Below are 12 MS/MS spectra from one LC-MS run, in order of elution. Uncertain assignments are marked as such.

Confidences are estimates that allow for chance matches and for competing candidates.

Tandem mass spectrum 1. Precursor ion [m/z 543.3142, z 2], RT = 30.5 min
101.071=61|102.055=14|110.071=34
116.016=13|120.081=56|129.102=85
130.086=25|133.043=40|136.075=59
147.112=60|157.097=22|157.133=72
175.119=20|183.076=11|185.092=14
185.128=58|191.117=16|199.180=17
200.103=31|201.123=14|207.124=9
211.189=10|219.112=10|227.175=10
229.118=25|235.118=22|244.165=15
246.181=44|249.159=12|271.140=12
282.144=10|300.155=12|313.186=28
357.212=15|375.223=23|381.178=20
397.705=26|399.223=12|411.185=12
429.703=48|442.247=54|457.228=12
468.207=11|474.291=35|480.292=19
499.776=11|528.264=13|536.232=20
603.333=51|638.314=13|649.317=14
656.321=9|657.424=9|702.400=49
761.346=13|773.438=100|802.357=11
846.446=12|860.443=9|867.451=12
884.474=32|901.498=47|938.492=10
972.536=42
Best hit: no confident match

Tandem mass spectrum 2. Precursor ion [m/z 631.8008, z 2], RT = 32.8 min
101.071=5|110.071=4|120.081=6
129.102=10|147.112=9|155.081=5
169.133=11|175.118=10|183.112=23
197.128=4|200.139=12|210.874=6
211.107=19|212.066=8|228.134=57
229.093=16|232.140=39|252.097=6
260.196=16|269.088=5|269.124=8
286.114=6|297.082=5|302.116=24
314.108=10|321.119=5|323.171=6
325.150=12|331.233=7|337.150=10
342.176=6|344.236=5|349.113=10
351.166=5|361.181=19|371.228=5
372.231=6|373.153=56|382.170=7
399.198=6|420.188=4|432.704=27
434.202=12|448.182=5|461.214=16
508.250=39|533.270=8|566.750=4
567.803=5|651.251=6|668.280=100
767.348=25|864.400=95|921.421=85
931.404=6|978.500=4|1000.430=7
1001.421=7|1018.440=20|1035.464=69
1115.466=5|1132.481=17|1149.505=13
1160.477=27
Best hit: LNNGPVC[Carbamidomethyl]FEGR
Est. probability: 0.75
Fragment assignments: immonium F 120.081, GP internal 155.081, PV-CO internal 169.133, y1 175.118, PV internal 197.128, a2 200.139, b2-NH3 211.107, b2 228.134, NN internal 229.093, y2 232.140, NGP internal 269.124, NNG internal 286.114, b3-NH3 325.150, b3 342.176, y3 361.181, b4-NH3 382.170, b4 399.198, y7(2+) 432.704, y8(2+) 461.214, y4 508.250, y5-NH3 651.251, y5 668.280, y6 767.348, y7 864.400, y8 921.421, y9-NH3 1018.440, y9 1035.464, y10-NH3 1132.481, y10 1149.505

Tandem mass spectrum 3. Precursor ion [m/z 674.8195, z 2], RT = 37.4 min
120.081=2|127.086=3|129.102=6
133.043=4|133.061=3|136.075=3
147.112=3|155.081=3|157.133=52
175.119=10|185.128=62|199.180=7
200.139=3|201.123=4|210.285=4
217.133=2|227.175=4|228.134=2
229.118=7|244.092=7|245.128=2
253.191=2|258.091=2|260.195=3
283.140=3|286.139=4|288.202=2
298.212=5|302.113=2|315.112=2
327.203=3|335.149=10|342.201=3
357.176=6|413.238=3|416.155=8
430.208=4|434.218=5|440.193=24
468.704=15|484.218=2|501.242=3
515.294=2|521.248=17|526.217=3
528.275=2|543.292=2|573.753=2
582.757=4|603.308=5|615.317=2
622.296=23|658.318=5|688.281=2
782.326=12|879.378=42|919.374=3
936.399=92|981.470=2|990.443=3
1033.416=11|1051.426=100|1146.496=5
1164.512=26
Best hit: none found

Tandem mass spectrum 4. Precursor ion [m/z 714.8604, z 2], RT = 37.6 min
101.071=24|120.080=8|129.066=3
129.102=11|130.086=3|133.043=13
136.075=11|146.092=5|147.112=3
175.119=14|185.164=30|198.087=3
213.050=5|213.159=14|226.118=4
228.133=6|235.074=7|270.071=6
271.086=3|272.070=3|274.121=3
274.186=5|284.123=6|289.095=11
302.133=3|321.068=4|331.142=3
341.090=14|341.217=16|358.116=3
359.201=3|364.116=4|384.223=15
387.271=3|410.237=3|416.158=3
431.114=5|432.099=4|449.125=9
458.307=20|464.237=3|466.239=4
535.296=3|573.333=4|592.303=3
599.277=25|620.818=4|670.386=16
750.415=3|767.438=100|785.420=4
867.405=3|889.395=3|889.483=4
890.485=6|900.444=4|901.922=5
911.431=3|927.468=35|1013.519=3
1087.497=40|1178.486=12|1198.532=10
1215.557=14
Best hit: LVQC[Carbamidomethyl]C[Carbamidomethyl]PPDAIVR isolated at M+1
Est. probability: 0.99
Fragment assignments: immonium Q 101.071, immonium C(cam) 133.043, y1 175.119, a2 185.164, b2 213.159, VQ internal 228.133, y2 274.186, PDA internal 284.123, QC[Carbamidomethyl] internal 289.095, C[Carbamidomethyl]C[Carbamidomethyl] internal 321.068, b3 341.217, y7(2+) 384.223, y3 387.271, QC[Carbamidomethyl]C[Carbamidomethyl] internal 449.125, y4 458.307, y8(2+) 464.237, y5 573.333, y10-H2O(2+) 599.277, y6 670.386, y7-NH3 750.415, y7 767.438, y8 927.468, y9 1087.497, y10-NH3 1198.532, y10 1215.557

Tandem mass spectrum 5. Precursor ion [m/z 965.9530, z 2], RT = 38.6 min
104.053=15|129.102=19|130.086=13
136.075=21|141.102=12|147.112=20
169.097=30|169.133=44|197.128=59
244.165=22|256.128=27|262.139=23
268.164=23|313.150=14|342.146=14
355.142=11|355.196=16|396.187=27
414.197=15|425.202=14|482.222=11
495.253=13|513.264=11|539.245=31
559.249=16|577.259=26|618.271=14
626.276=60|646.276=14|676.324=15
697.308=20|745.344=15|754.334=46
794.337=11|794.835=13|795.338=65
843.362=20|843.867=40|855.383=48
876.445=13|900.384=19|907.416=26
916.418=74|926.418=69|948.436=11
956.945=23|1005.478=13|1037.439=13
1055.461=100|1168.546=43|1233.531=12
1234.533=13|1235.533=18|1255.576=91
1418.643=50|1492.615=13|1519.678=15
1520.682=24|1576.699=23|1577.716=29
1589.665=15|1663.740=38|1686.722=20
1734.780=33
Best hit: VPASGTYSIEATGASGGYDK
Est. probability: 0.75
Fragment assignments: y1-H2O 129.102, y1-NH3 130.086, immonium Y 136.075, PA-CO internal 141.102, y1 147.112, PA internal 169.097, a2 169.133, b2 197.128, PAS internal 256.128, y2 262.139, b3 268.164, PASG internal 313.150, b4 355.196, PASGT internal 414.197, y3 425.202, y4 482.222, b6-H2O 495.253, b6 513.264, y5 539.245, PASGTY internal 577.259, y6 626.276, b7 676.324, y7 697.308, b8-H2O 745.344, y8 754.334, y9 855.383, b9 876.445, y19-H2O(2+) 907.416, y19(2+) 916.418, y10 926.418, p-H2O(2+) 956.945, b10 1005.478, y11-H2O 1037.439, y11 1055.461, y12 1168.546, y13 1255.576, y14 1418.643, y15 1519.678, y15 isotope 1520.682, y16 1576.699, y16 isotope 1577.716, y17 1663.740, y18 1734.780

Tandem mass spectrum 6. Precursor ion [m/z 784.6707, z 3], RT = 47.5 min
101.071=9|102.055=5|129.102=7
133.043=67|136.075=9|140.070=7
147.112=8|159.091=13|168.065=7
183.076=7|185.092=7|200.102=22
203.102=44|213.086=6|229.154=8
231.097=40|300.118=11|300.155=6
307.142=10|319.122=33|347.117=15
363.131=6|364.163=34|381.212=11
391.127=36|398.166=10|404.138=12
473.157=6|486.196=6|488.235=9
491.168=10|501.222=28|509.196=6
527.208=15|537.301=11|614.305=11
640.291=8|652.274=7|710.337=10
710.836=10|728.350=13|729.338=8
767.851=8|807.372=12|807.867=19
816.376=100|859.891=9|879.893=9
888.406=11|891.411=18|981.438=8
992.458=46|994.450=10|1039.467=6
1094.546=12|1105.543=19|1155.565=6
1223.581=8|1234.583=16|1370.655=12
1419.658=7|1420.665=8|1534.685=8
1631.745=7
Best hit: TEC[Carbamidomethyl]WGSPN[Deamidated]GQEITYNLHGC[Carbamidomethyl]K
Est. probability: 0.98
Fragment assignments: immonium Q 101.071, immonium E 102.055, y1-H2O 129.102, immonium C(cam) 133.043, immonium Y 136.075, y1 147.112, immonium W 159.091, SP internal 185.092, a2 203.102, b2-H2O 213.086, b2 231.097, SPN[Deamidated] internal 300.118, y2 307.142, C[Carbamidomethyl]W-CO internal 319.122, C[Carbamidomethyl]W internal 347.117, a3 363.131, y3 364.163, b3 391.127, PN[Deamidated]GQ internal 398.166, C[Carbamidomethyl]WG internal 404.138, C[Carbamidomethyl]WGS internal 491.168, y4 501.222, PN[Deamidated]GQE internal 527.208, y5 614.305, PN[Deamidated]GQEI internal 640.291, y12(2+) 710.337, y12(2+) isotope 710.836, y6 728.350, y13(2+) 767.851, y14-H2O(2+) 807.372, y14-NH3(2+) 807.867, y14(2+) 816.376, y15(2+) 859.891, y16-NH3(2+) 879.893, y16(2+) 888.406, y7 891.411, y17(2+) 981.438, y8 992.458, y9 1105.543, y10 1234.583, y12 1419.658, y12 isotope 1420.665, y13 1534.685, y14 1631.745

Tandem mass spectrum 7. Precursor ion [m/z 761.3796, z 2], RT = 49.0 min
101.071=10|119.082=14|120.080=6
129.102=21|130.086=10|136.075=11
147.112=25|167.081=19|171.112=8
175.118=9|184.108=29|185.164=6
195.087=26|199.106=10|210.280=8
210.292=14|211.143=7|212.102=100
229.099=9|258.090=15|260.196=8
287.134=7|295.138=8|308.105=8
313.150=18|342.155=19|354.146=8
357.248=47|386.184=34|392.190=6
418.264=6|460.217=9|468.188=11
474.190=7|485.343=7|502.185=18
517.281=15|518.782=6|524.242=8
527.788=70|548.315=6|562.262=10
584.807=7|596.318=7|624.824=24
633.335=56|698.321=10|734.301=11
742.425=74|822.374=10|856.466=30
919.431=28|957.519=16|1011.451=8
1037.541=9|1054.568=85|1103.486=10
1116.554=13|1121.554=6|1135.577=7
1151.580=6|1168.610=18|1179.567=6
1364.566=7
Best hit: C[Pyro-carbamidomethyl]LPNPTNPC[Carbamidomethyl]KPLK
Est. probability: 0.75
Fragment assignments: y1-H2O 129.102, y1-NH3 130.086, y1 147.112, PT-CO internal 171.112, PN-CO internal 184.108, PT internal 199.106, LP internal 211.143, PN internal 212.102, a2 229.099, PC[Carbamidomethyl] internal 258.090, y2 260.196, NPT-H2O internal 295.138, NPT internal 313.150, b3 354.146, y3 357.248, PC[Carbamidomethyl]K internal 386.184, b4 468.188, y4 485.343, y9-H2O(2+) 518.782, PNPTN internal 524.242, y9(2+) 527.788, y10(2+) 584.807, PC[Carbamidomethyl]KPL internal 596.318, y11-NH3(2+) 624.824, y11(2+) 633.335, y6 742.425, y7 856.466, y8 957.519, y9-NH3 1037.541, y9 1054.568, y10-NH3 1151.580, y10 1168.610

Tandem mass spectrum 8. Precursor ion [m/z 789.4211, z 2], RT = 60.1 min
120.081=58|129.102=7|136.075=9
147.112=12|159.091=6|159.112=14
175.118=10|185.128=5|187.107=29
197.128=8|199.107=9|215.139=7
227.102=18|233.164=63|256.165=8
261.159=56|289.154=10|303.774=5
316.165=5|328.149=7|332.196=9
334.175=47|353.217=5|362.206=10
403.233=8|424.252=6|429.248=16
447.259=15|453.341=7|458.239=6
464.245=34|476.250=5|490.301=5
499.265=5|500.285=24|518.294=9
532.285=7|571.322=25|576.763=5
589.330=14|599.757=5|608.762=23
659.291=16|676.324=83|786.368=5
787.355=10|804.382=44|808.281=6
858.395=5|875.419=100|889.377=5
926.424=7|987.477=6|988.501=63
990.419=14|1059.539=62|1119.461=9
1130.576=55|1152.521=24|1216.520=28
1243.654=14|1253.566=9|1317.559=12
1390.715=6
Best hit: SVFLAALAQPDSTTR isolated at M+1
Est. probability: 0.99
Fragment assignments: immonium F 120.081, a2 159.112, y1 175.118, LA internal 185.128, b2 187.107, FL-CO internal 233.164, LAA internal 256.165, FL internal 261.159, b3-H2O 316.165, FLA internal 332.196, b3 334.175, FLAA internal 403.233, b4-H2O 429.248, b4 447.259, y4 464.245, a5 490.301, b5-H2O 500.285, b5 518.294, b6-H2O 571.322, b6 589.330, y6-NH3 659.291, y6 676.324, y7-H2O 786.368, y7-NH3 787.355, y7 804.382, y8-NH3 858.395, y8 875.419, y9 988.501, y10 1059.539, y11 1130.576, y12 1243.654, y13 1390.715

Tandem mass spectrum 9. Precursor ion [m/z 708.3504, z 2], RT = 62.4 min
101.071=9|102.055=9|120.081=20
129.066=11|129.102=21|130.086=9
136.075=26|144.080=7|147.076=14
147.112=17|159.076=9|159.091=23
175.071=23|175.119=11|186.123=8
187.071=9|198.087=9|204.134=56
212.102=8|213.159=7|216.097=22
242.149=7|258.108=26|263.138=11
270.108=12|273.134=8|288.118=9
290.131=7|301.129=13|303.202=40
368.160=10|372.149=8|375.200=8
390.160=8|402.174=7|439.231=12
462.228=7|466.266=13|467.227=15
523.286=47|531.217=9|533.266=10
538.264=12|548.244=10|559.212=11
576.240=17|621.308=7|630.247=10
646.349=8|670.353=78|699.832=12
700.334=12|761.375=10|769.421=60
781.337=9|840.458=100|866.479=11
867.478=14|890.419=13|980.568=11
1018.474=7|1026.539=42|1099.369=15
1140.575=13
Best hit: SSTNWAVFGYVGK
Est. probability: 0.75
Fragment assignments: immonium F 120.081, y1-H2O 129.102, y1-NH3 130.086, immonium Y 136.075, a2 147.076, y1 147.112, immonium W 159.091, b2 175.071, y2-H2O 186.123, TN-H2O internal 198.087, y2 204.134, TN internal 216.097, b3-H2O 258.108, YV internal 263.138, NW-CO internal 273.134, NW internal 301.129, y3 303.202, FGY internal 368.160, b4-H2O 372.149, AVFG internal 375.200, b4 390.160, TNW internal 402.174, y4 466.266, VFGY internal 467.227, y5 523.286, a5 548.244, b5-NH3 559.212, b5 576.240, b6-NH3 630.247, y6 670.353, p-NH3(2+) 699.832, p-NH3(2+) isotope 700.334, y7 769.421, y8 840.458, y9 1026.539, y10 1140.575

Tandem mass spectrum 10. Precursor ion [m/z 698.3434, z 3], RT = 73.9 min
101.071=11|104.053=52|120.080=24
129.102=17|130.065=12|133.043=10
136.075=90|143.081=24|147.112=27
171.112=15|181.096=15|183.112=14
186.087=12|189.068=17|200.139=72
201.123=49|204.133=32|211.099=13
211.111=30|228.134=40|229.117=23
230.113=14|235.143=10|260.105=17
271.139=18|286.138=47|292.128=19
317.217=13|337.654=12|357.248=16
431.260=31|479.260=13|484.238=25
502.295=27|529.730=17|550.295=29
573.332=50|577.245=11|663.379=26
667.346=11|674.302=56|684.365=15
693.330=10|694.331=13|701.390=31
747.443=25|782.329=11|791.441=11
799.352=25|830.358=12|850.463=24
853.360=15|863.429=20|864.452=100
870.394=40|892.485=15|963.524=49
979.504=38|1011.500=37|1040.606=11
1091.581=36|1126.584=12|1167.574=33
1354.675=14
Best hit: NINADEAAAMGAVYQAANLGK isolated at M+1
Est. probability: 0.99
Fragment assignments: immonium Q 101.071, immonium M 104.053, y1-H2O 129.102, immonium Y 136.075, AA internal 143.081, y1 147.112, AV internal 171.112, NA internal 186.087, MG internal 189.068, a2 200.139, y2 204.133, b2-NH3 211.111, b2 228.134, AMG internal 260.105, QAA internal 271.139, YQ internal 292.128, y3 317.217, y4 431.260, y5 502.295, y6 573.332, y7-NH3 684.365, y7 701.390, b8-NH3 782.329, b8 799.352, b9-NH3 853.360, y8 864.452, b9 870.394, y9 963.524, y11 1091.581

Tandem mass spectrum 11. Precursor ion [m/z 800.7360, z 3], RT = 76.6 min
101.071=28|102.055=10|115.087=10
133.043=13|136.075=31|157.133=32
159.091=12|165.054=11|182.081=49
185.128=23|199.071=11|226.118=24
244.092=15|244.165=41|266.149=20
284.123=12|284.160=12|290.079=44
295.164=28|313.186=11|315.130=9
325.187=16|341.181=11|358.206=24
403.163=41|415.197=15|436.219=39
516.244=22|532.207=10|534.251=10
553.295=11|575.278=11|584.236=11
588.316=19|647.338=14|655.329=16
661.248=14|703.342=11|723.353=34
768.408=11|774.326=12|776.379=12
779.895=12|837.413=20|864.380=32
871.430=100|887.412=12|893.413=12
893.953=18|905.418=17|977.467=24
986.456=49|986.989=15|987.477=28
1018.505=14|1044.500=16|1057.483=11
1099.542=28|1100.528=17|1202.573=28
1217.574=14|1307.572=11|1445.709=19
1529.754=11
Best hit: LAQDWLDIPQVLDPADMVNPK with a sodium ion in place of a proton (+21.982 Da) (unlocalised)
Est. probability: 0.90
Fragment assignments: immonium Q 101.071, a2 157.133, immonium W 159.091, b2 185.128, PQ internal 226.118, QD internal 244.092, y2 244.165, DPA internal 284.123, b3 313.186, AQD internal 315.130, PQV internal 325.187, y3-NH3 341.181, y3 358.206, DWL internal 415.197, y8(2+) 436.219, PQVLD internal 553.295, y5 588.316, y12-NH3(2+) 655.329, y6 703.342, y15(2+) 837.413, b7 864.380, y8 871.430, y16(2+) 893.953, b8 977.467, y9 986.456, y17(2+) 986.989, y18(2+) 1044.500, y10 1099.542, b10 1202.573, b13 1529.754

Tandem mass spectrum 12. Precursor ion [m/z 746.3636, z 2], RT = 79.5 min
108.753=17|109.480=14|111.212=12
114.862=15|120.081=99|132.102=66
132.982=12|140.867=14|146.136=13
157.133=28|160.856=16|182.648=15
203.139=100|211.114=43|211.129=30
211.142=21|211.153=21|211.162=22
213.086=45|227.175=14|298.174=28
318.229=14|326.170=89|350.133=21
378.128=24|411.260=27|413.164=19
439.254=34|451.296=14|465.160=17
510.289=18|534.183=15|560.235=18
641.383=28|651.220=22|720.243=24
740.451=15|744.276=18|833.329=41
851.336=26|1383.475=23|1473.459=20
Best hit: DDFSDASLPDILAL
Est. probability: 0.90
Fragment assignments: immonium F 120.081, y1 132.102, y2 203.139, SLP internal 298.174, LPD internal 326.170, a3 350.133, b3 378.128, LPDI internal 439.254, b4 465.160, PDILA internal 510.289, y6 641.383, b6 651.220, b7-H2O 720.243, b8-H2O 833.329, b8 851.336

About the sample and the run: Species of origin: Actinia fragacea. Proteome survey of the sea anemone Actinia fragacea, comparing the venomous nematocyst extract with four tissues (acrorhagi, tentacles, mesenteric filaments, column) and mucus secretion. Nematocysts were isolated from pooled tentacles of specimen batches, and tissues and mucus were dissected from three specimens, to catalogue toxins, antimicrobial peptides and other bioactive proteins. enzyme=trypsin. Data were collected on Q Exactive HF.